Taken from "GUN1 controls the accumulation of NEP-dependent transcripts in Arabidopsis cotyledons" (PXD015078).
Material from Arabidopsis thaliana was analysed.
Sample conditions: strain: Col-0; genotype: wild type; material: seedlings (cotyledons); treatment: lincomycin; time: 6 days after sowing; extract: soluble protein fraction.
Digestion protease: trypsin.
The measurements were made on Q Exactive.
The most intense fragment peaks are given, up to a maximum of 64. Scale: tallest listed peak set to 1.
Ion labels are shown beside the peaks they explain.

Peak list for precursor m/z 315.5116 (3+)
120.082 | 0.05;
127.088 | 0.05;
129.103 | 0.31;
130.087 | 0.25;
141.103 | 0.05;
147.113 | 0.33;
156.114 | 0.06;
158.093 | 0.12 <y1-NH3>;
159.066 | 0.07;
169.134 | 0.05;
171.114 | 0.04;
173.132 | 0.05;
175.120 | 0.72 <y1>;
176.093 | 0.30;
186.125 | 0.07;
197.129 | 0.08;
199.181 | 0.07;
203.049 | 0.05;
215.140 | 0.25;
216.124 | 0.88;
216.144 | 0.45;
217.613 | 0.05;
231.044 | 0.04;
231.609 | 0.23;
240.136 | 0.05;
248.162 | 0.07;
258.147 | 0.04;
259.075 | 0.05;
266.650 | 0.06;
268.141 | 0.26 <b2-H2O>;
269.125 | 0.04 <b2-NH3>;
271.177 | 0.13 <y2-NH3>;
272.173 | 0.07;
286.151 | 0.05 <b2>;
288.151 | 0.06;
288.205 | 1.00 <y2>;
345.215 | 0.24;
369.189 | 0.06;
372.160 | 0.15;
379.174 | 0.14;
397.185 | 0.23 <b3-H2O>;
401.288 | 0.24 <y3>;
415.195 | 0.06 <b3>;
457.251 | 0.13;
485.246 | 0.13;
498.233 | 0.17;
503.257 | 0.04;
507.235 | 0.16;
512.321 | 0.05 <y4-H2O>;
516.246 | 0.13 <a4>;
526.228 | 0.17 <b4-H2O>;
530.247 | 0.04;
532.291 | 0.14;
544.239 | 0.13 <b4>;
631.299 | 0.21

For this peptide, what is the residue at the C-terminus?
Residue: arginine (R).

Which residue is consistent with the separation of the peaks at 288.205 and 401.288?
The distance between the peaks is 113.083, which fits the residue mass of leucine or isoleucine (L/I), 113.084.

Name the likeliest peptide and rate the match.
#1 EREELLR - near certain, 98%

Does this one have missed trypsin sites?
Yes: after R2 (1 in all).

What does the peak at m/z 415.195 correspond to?
Peak at m/z 415.195, assigned b3: the first 3 residues (ERE), charge 1+.

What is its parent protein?
Eukaryotic translation initiation factor 3 subunit A (TIF3A1, Q9LD55), residues 854 to 860 (not unique: other genes encoding it, 3).

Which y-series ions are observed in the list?
y1, y2 and y3.